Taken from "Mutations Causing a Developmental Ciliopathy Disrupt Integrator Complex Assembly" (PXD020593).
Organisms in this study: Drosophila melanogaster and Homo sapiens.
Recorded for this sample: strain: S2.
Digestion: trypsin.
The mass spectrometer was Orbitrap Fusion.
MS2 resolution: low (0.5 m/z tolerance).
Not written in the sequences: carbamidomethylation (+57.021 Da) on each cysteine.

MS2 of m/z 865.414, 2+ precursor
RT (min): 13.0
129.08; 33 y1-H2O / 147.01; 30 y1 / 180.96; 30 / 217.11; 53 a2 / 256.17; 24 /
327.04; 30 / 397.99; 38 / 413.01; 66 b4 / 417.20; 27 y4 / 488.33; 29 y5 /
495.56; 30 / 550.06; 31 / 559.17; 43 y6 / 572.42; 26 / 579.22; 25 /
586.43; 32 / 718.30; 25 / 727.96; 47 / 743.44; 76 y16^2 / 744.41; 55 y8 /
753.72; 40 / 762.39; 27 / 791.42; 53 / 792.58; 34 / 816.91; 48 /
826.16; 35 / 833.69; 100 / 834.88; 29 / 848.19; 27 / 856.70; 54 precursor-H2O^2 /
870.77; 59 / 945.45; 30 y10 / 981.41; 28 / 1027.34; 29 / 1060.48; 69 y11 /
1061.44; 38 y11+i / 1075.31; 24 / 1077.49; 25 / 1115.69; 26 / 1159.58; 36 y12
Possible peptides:
1) M(ox)PPASAVN(deam)NSNAAAQAAK | 0.90
2) M(ox)PPASAVNN(deam)SNAAAQAAK | 0.05
Elemental formula: C70H116N22O27S | Theoretical neutral mass: 1728.8101 Da | Share of listed intensity explained: 41% | Bonds covered: 10 of 17 | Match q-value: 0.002 | From protein: LD41464p (Dmel\CG17002, Q7JQT8) | Protein positions: 1-18 | Measured neutral mass: 1728.813 Da | Order not fixed by the main ion series: M1-P2, P3-A4, S5-A6, N9-S10, N11-A12, Q15-A17